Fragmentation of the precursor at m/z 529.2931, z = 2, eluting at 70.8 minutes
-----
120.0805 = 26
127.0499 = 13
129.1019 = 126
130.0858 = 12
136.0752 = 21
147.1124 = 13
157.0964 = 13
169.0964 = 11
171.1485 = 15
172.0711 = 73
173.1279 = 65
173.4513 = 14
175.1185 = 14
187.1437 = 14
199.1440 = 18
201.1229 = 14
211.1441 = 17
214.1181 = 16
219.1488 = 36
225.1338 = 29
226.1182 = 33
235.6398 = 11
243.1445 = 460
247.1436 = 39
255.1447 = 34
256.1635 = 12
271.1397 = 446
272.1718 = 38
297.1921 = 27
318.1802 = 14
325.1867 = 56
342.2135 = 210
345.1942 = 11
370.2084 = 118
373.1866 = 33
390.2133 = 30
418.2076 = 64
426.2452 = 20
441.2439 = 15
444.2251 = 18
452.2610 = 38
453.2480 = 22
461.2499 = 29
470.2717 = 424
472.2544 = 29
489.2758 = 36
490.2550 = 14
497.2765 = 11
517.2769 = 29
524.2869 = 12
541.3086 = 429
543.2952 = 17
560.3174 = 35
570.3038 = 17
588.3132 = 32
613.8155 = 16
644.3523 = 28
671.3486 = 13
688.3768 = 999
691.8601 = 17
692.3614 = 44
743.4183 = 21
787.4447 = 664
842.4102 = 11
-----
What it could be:
#1 GGGVVFAPTPR (prob. 99%)
Modifications: none
Chemical formula: C48H76N14O13
Precursor error: +0.0 ppm
Share of listed intensity explained: 85%
Bond coverage: 7 of 10
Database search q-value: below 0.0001
Annotated peaks: 688.38 -> y6, 787.44 -> y7, 243.14 -> a4, 271.14 -> b4, 541.31 -> y5, 470.27 -> y4, 342.21 -> a5, 129.10 -> int(GV-CO), 370.21 -> b5, 172.07 -> b3, 247.14 -> int(VF), 452.26 -> y4-H2O, 272.17 -> y2, 219.15 -> int(VF-CO), 560.32 -> a7, 255.14 -> y2-NH3, 588.31 -> b7, 517.28 -> b6, 120.08 -> imm. F, 453.25 -> y4-NH3, 199.14 -> int(VV), 570.30 -> b7-H2O, 214.12 -> int(GGV), 171.15 -> int(VV-CO), 318.18 -> int(VFA), 175.12 -> y1, 157.10 -> int(GV), 671.35 -> y6-NH3, 524.29 -> y5-NH3, 256.16 -> int(GVV), 169.10 -> int(AP)

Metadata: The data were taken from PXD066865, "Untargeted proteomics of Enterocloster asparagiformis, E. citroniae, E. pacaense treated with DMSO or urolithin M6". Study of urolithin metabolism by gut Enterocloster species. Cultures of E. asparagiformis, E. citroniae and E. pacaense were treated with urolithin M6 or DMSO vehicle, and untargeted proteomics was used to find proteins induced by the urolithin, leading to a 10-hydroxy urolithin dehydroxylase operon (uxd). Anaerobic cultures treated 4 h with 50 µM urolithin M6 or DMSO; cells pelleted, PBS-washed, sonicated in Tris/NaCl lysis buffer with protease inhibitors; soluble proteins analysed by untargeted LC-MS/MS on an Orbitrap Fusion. The sample: material: cell lysate; treatment: vehicle (DMSO); time: 4 h. Proteolytic enzyme: trypsin. MS instrument: Orbitrap Fusion.